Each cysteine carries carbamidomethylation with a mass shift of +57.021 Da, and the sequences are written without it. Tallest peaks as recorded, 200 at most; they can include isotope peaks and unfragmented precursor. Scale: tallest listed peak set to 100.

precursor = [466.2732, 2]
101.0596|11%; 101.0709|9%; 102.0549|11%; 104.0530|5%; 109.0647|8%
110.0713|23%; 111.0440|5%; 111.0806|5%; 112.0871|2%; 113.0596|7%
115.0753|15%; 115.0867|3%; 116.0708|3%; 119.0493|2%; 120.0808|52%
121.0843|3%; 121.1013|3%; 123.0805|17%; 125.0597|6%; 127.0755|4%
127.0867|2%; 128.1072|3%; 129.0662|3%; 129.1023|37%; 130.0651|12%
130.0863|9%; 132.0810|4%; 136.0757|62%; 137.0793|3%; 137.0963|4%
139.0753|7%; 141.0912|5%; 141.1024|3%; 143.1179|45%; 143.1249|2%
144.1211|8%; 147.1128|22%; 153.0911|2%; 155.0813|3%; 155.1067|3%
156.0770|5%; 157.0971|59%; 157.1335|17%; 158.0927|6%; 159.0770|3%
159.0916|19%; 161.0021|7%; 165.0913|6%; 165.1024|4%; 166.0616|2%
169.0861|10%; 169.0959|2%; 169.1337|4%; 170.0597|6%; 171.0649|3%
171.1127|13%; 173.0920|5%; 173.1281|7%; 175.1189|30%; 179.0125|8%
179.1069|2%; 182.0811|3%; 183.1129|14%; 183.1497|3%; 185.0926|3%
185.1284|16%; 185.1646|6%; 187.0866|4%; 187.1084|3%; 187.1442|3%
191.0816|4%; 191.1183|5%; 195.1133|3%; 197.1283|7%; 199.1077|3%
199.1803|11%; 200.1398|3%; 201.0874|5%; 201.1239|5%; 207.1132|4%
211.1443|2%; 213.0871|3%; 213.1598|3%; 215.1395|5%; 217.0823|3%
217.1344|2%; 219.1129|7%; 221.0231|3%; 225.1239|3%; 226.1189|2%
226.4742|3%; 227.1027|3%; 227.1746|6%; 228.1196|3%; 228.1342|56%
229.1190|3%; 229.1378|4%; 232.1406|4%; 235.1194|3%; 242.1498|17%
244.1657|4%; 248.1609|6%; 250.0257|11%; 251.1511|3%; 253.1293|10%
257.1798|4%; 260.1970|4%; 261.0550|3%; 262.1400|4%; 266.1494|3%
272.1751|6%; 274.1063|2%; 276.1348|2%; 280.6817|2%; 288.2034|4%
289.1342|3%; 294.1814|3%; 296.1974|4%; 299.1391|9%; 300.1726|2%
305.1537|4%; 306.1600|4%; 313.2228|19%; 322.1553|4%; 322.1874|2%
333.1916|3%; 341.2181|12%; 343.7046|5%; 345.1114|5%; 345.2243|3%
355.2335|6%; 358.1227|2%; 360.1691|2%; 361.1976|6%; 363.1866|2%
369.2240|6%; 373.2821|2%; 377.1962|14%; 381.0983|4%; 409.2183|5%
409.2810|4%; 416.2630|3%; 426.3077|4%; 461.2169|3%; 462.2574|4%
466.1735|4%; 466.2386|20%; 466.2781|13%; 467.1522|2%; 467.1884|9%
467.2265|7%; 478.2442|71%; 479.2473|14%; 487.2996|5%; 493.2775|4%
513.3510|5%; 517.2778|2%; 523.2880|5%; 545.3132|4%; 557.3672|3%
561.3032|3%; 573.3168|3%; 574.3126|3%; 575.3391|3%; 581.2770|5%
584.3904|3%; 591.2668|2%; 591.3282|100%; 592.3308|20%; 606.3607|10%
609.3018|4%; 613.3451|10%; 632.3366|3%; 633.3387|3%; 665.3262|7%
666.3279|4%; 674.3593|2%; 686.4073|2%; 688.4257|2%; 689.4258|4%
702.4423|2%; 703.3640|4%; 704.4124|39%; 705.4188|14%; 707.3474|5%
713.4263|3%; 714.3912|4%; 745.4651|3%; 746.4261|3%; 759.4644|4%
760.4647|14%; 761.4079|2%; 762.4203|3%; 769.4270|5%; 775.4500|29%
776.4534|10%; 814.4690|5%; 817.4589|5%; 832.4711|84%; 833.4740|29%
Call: VGALLTAMR, probability 0.99
Mods: none | Molecular formula: C40H74N12O11S | Error: -0.2 ppm | Bond coverage: 8 of 8 | Neutral mass: 930.532 Da
Marked peaks: [(101.0709, "GA-CO internal"), (104.0530, "immonium M"), (112.0871, "immonium R-NH3"), (129.0662, "GA internal"), (129.1023, "a2"), (155.0813, "TA-H2O internal"), (157.0971, "b2"), (157.1335, "AL-CO internal"), (158.0927, "y1-NH3"), (173.0920, "TA internal"), (175.1189, "y1"), (185.1284, "AL internal"), (187.1442, "LT-CO internal"), (197.1283, "LT-H2O internal"), (199.1803, "LL-CO internal"), (200.1398, "a3"), (215.1395, "LT internal"), (227.1746, "LL internal"), (228.1342, "b3"), (229.1378, "b3 M+1"), (242.1498, "GAL internal"), (289.1342, "y2-NH3"), (306.1600, "y2"), (313.2228, "a4"), (341.2181, "b4"), (343.7046, "y6-H2O^2"), (355.2335, "GALL internal"), (360.1691, "y3-NH3"), (377.1962, "y3"), (461.2169, "y4-NH3"), (478.2442, "y4"), (479.2473, "y4 M+1"), (573.3168, "y5-H2O"), (591.3282, "y5"), (592.3308, "y5 M+1"), (686.4073, "y6-H2O"), (704.4124, "y6"), (705.4188, "y6 M+1"), (775.4500, "y7"), (776.4534, "y7 M+1"), (832.4711, "y8"), (833.4740, "y8 M+1")]

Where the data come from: Proteins were proteolysed with trypsin. Which instrument and fragmentation? Orbitrap Exploris 480 and HCD.